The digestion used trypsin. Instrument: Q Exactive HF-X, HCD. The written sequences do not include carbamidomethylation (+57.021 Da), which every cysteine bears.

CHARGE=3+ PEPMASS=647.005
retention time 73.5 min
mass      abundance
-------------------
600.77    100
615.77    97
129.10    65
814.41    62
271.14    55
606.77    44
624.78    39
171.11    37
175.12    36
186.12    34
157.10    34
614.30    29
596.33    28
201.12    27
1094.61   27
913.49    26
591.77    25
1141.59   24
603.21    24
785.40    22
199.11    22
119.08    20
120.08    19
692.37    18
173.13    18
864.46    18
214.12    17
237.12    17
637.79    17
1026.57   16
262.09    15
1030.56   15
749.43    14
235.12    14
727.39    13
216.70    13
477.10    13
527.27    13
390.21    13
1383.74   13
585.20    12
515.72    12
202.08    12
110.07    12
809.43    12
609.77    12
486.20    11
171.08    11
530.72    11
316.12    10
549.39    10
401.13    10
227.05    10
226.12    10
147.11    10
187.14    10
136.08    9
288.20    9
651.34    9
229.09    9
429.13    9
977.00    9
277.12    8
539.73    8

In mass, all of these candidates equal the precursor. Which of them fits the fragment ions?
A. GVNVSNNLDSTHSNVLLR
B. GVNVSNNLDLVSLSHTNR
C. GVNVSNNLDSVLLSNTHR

Answer: B, GVNVSNNLDLVSLSHTNR.

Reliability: very strong
Fragment annotation: imm(H) = 110.07, a2 = 129.10, b2 = 157.10, y1 = 175.12, b3 = 271.14, int. SNN = 316.12, y3 = 390.21, y4 = 527.27, y5 = 614.30, y6 = 727.39, y14^2+ = 785.40, y7 = 814.41, y8 = 913.49, y9 = 1026.57, y10 = 1141.59